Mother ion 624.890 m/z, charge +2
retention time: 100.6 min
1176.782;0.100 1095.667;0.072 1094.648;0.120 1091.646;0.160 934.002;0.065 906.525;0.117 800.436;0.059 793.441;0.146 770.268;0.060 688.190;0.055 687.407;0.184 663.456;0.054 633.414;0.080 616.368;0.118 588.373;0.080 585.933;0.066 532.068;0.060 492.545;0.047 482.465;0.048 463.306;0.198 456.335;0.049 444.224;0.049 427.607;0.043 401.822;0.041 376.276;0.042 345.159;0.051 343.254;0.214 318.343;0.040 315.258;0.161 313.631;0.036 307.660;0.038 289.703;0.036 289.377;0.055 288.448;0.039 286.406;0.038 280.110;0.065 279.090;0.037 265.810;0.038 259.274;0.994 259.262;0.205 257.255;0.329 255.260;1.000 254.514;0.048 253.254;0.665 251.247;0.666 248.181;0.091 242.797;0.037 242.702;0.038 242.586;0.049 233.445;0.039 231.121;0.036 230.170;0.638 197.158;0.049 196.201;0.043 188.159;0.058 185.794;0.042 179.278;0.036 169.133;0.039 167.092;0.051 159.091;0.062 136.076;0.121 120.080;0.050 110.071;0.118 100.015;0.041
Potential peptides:
#1 [TMT6plex]-LIC[Carbamidomethyl]AVSK[TMT6plex] (confidence 99%)
Molecular formula: C50[13C]8H103N11[15N]2O14S | Calculated mass: 1247.7677 Da | Cleavages seen: 6 of 6 | Protein: Phosphoacetylglucosamine mutase (MGAL_10B002635, A0A8B6DE11) | Protein positions: 56-62 | Taxon: Mytilus galloprovincialis
Fragment assignments:
| m/z | ion |
|---|---|
| 376.276 | y1 |
| 463.306 | y2 |
| 633.414 | y4 |
| 793.441 | y5 |
| 906.525 | y6 |
| 343.254 | b1 |
| 456.335 | b2 |
| 616.368 | b3 |
| 687.407 | b4 |
| 315.258 | a1 |
| 588.373 | a3 |
| 230.170 | cleaved tag |

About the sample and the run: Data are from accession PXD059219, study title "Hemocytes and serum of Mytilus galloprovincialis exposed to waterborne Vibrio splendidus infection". The analysed material came from Mytilus galloprovincialis. Experimental condition: run type: fraction series; material: hemocytes; tmt mix: 5 control and 5 Vibrio splendidus infected pools; fraction: high pH fraction 8. The digestion used trypsin. Tandem mass spectra were obtained on LTQ Orbitrap Elite.